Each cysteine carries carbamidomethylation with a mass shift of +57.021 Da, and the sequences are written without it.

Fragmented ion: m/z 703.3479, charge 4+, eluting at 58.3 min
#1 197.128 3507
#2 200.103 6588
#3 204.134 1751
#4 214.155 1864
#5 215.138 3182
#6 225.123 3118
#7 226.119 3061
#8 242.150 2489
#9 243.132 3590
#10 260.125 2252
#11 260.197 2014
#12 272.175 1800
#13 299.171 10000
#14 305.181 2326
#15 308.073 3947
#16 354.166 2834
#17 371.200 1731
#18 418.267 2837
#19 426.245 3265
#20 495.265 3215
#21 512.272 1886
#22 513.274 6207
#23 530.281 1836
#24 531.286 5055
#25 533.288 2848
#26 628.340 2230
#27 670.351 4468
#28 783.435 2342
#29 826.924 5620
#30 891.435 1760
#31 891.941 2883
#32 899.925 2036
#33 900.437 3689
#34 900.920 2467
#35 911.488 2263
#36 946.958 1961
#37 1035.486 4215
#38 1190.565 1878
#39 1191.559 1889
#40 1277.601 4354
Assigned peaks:
y(2): 204.134
y(3): 305.181
y(4): 418.267
y(5): 533.288
y(6): 670.351
y(7): 783.435
y(8): 911.488
y(15)^2+: 891.941
b(3): 299.171
b(8): 900.437
b(15)^2+: 900.920
y(20)-17^2+: 1191.559
Proposed sequence: VAQLEAQCQEPCK[Trimethyl]DTVQIHDITGK
Chance of being right: 35%
Measured neutral mass: 2809.362 Da

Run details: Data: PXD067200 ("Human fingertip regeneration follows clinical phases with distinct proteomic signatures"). Sample from Homo sapiens. Human fingertip amputations were treated with a silicone finger cap with a reservoir from which wound fluid was collected at regular intervals during regeneration. Wound fluid proteomes were profiled by gel-based LC-MS/MS to characterize four clinically defined regeneration phases (coagulation, hypergranulation, proliferation, epithelialization). Each wound fluid sample was separated on a gel and cut into several regions that were measured separately. Wound fluid proteins separated by gel; gel regions excised, reduced, alkylated, in-gel trypsin digested; retention time peptide standards spiked; nano-LC with trap column, 90 min gradient; Q Exactive HF data-dependent acquisition, label-free. Enzymatic digestion was performed using trypsin. Instrument: Q Exactive HF.